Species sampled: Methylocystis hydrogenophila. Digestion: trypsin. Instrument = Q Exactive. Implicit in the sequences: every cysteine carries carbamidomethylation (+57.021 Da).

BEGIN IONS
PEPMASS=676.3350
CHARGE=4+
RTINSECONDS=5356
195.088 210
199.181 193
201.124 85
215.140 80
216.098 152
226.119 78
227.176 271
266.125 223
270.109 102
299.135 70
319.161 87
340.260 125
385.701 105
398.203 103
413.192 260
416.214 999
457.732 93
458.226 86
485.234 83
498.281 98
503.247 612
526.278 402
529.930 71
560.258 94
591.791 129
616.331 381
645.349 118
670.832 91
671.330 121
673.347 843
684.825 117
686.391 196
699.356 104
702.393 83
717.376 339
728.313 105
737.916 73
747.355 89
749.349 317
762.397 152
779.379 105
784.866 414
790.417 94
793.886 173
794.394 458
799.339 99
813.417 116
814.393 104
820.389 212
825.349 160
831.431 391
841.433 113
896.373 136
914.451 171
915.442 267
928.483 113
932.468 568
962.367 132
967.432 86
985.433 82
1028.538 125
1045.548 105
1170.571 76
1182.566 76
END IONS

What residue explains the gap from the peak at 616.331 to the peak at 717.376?
Taking the difference yields 101.045, in agreement with threonine (T), residue mass 101.048.

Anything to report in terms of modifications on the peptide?
No modification to report.

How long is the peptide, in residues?
It has 27 residues.

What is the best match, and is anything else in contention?
GHAFIFPASGTGGWEAAITNTLSPGDK, probability 99%

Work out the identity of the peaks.
319.161  y3
416.214  y4
503.247  y5
616.331  y6
717.376  y7
831.431  y8
932.468  y9
1045.548  y10
195.088  b2
266.125  b3
413.192  b4
526.278  b5
673.347  b6
385.701  b7^2
841.433  b8
398.203  y4-H2O
485.234  y5-H2O
813.417  y8-H2O
814.393  y8-NH3
914.451  y9-H2O
915.442  y9-NH3
457.732  y9-H2O^2
458.226  y9-NH3^2
1028.538  y10-NH3
1182.566  b13-H2O
591.791  b13-H2O^2
684.825  b14-H2O^2
749.349  b15-H2O^2
784.866  b16-H2O^2
820.389  b17-H2O^2
498.281  a5
645.349  a6
201.124  int(LS)
215.140  int(IT)
216.098  int(TN)
270.109  int(PGD)

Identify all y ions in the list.
y3, y4, y5, y6, y7, y8, y9 and y10.

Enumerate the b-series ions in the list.
b2, b3, b4, b5, b6, b7 and b8.

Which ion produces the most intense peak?
The ion observed at m/z 416.214 is y4. It represents the last 4 residues (PGDK), charge 1+.

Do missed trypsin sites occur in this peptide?
It has none.